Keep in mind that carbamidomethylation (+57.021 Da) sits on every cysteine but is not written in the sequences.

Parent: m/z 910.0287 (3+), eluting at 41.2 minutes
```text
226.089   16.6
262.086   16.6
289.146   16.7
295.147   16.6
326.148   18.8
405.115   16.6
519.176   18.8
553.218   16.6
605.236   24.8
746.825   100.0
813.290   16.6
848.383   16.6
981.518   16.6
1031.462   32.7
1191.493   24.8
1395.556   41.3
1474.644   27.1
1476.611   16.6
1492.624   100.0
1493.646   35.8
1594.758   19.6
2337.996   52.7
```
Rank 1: TCEDVNECDIPGFCSQHCVNMR, probability 60%; else another sequence or form, probability 40%
Precursor neutral mass: 2727.064 Da
Fragment ions:
m/z 262.086: b2
m/z 605.236: b5
m/z 746.825: y12^2+
m/z 1031.462: y8
m/z 1191.493: y9
m/z 1395.556: y11
m/z 1474.644: y12-H2O
m/z 1492.624: y12
m/z 2337.996: y19

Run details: The specimen is from Mus musculus. The study asks how dysbiosis (altered gut flora, for example after antibiotic treatment) changes protein levels in mouse liver and kidney, focusing on drug-metabolizing enzymes and transporters relevant to pharmacokinetics. Sample conditions: material: kidney. Digestion protease: trypsin. The mass spectrometer used for acquisition was TripleTOF 5600.